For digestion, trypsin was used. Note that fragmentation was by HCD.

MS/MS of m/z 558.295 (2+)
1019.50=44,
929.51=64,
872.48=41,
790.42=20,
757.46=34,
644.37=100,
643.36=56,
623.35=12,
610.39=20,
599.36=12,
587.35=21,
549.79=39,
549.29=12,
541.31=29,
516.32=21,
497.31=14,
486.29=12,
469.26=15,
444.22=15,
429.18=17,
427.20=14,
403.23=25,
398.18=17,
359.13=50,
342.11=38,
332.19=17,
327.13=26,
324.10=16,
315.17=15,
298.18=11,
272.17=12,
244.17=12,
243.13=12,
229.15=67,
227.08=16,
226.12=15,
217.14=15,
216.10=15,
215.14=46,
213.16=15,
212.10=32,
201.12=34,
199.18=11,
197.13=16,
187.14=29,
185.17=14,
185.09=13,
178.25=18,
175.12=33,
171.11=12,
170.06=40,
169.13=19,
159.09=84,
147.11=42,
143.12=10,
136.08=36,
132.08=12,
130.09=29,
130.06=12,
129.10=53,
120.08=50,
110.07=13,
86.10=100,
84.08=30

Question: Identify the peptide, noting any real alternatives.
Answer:
* WGDIGALANAK [0.99]

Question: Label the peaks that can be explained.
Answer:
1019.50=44 n/a,
929.51=64 y10,
872.48=41 y9,
790.42=20 n/a,
757.46=34 y8,
644.37=100 y7,
643.36=56 n/a,
623.35=12 n/a,
610.39=20 n/a,
599.36=12 n/a,
587.35=21 y6,
549.79=39 p-NH3^2,
549.29=12 p-H2O^2,
541.31=29 n/a,
516.32=21 y5,
497.31=14 n/a,
486.29=12 n/a,
469.26=15 n/a,
444.22=15 n/a,
429.18=17 n/a,
427.20=14 n/a,
403.23=25 y4,
398.18=17 n/a,
359.13=50 b3,
342.11=38 n/a,
332.19=17 y3,
327.13=26 n/a,
324.10=16 n/a,
315.17=15 y3-NH3,
298.18=11 n/a,
272.17=12 n/a,
244.17=12 n/a,
243.13=12 n/a,
229.15=67 n/a,
227.08=16 n/a,
226.12=15 n/a,
217.14=15 n/a,
216.10=15 n/a,
215.14=46 n/a,
213.16=15 n/a,
212.10=32 n/a,
201.12=34 y2-NH3,
199.18=11 n/a,
197.13=16 n/a,
187.14=29 n/a,
185.17=14 n/a,
185.09=13 n/a,
178.25=18 n/a,
175.12=33 n/a,
171.11=12 int IG,
170.06=40 n/a,
169.13=19 n/a,
159.09=84 immonium W,
147.11=42 y1,
143.12=10 int IG-CO,
136.08=36 n/a,
132.08=12 n/a,
130.09=29 y1-NH3,
130.06=12 n/a,
129.10=53 y1-H2O,
120.08=50 n/a,
110.07=13 n/a,
86.10=100 immonium L/I,
84.08=30 immonium K-NH3

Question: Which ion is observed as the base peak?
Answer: The annotation at m/z 644.37 is y7, which stands for the last 7 residues (GALANAK), charge 1+.

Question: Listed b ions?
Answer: b3.

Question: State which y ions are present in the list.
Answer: y1, y3, y4, y5, y6, y7, y8, y9 and y10.